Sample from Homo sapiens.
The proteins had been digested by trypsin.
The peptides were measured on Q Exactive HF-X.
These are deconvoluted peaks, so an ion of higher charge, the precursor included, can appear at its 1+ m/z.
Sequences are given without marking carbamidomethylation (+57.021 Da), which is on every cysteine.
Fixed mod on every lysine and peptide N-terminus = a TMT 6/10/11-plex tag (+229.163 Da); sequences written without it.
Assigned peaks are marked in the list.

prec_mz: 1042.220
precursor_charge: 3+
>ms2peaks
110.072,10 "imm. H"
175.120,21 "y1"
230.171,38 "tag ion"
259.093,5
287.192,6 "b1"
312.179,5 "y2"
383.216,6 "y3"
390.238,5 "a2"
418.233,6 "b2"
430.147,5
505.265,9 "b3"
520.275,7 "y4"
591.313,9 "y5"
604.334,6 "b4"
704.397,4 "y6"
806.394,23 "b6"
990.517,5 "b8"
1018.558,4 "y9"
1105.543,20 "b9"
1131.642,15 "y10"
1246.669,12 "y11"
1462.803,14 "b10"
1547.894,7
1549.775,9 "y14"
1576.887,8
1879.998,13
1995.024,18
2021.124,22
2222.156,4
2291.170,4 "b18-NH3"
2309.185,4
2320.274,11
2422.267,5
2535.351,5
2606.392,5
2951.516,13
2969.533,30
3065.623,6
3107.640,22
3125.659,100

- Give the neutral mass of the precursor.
  3123.638 Da, the result of (m/z minus 1.00728) times 3.

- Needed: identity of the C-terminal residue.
  Arginine, written R.

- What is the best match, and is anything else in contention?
  GMSVSDLADKLSTDDLNSLIAHAHR
P(correct): 99%

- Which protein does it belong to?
  MICOS complex subunit MIC60 (IMMT, Q16891), residues 386 to 410.